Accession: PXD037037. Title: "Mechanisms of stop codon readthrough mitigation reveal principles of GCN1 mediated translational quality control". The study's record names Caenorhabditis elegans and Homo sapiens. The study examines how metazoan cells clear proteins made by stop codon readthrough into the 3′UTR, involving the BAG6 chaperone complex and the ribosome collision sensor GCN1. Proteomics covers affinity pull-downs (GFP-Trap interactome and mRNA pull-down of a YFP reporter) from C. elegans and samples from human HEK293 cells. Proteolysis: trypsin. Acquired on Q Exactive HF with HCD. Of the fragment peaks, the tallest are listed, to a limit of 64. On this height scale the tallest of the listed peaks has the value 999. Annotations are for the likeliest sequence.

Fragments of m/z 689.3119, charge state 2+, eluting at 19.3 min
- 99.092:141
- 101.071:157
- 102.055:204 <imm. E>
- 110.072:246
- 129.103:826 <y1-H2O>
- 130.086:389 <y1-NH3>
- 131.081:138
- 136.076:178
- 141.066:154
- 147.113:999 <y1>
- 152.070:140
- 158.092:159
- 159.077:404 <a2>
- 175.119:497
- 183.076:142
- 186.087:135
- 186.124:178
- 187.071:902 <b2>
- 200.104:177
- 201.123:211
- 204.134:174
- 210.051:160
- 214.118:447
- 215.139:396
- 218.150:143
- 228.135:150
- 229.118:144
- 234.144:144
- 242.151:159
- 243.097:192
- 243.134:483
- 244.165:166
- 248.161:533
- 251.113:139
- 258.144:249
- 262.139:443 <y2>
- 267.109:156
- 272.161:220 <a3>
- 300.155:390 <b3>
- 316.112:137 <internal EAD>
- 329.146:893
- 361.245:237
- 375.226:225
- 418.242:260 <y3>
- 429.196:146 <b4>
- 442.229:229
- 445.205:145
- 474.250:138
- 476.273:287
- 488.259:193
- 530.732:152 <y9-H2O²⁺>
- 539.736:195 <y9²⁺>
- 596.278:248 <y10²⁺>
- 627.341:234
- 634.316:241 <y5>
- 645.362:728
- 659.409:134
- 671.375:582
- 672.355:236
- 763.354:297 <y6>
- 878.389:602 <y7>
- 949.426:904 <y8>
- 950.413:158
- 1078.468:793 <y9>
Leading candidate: GEIEADETDRDK
Chance of being right: 99%
Elemental formula: C54H88N16O26
Share of listed intensity explained: 45%
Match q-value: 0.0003
From protein: Aspartyl/asparaginy/proline hydroxylase domain-containing protein (CELE_K09A9.6, A8WHT8)
Protein's organism: Caenorhabditis elegans
Observed mass: 1376.609 Da